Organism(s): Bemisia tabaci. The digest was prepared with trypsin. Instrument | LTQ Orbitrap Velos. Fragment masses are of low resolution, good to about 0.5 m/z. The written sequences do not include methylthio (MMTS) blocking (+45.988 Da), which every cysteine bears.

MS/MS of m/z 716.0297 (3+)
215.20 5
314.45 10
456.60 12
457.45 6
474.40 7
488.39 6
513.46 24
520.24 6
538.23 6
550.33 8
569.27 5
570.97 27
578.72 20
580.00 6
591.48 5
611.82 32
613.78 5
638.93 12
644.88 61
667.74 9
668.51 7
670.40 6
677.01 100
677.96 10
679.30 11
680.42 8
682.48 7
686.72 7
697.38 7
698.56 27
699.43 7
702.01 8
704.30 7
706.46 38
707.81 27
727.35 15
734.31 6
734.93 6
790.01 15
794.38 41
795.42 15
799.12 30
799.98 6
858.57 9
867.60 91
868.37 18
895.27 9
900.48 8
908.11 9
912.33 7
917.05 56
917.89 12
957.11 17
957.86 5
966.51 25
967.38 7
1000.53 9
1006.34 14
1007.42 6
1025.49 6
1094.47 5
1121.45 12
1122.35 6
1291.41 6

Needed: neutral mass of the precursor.
2145.067 Da, from (m/z − 1.00728) × 3.

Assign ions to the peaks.
215.20 is b2+, 456.60 is y9++, 513.46 is y10++, 550.33 is b5+, 570.97 is y11++, 578.72 is y16+++, 611.82 is y17+++, 644.88 is y18+++, 667.74 is y13-H2O++ or b19+++, 670.40 is y6+, 677.01 is y13++, 679.30 is b6+, 727.35 is y7+, 734.31 is y14++, 790.01 is y15-H2O++, 794.38 is b7+, 795.42 is b7+ 13C, 799.12 is y15++, 858.57 is y16-H2O++, 867.60 is y16++, 900.48 is b17++, 908.11 is y17-H2O++, 912.33 is y9+, 917.05 is y17++, 957.11 is b18++, 966.51 is y18++, 1000.53 is b19++, 1006.34 is b9+, 1007.42 is b9+ 13C, 1025.49 is y10+, 1121.45 is b10+, 1122.35 is b10+ 13C

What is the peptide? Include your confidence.
TLVVHEDPDDLGKGGHELSK (prob. 0.99)

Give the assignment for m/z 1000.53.
The peak at m/z 1000.53 is the ion b19++, which here means the first 19 residues (TLVVHEDPDDLGKGGHELS), charge 2+.

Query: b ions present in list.
b2, b5, b6, b7, b9, b10, b17, b18 and b19.